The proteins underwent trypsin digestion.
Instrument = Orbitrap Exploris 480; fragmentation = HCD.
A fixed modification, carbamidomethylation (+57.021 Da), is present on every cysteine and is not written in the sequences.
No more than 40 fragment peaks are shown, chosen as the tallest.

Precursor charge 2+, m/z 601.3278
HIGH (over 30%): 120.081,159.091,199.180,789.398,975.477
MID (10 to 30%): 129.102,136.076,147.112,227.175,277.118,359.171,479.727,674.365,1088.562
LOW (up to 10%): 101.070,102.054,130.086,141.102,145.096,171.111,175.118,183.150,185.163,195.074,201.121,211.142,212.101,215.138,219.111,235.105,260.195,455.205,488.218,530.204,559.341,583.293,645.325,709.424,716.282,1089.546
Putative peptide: LLWDDAEVIK (very strong)
Modified residues: none | Chemical formula: C56H88N12O17 | Mass error: +1.7 ppm | Explained intensity: 61% | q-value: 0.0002 | Order not fixed by the main ion series: A6-V8
Peak assignments: 147.112 y_1 +K; 260.195 y_2 +I; 559.341 y_5 +AEV; 674.365 y_6 +D; 789.398 y_7 +D; 975.477 y_8 +W; 1088.562 y_9 +L; 227.175 b_2 +LL; 129.102 y_1-H2O; 130.086 y_1-NH3; 479.727 y_8-NH3^2+; 199.180 a_2; 102.054 imm. E; 159.091 imm. W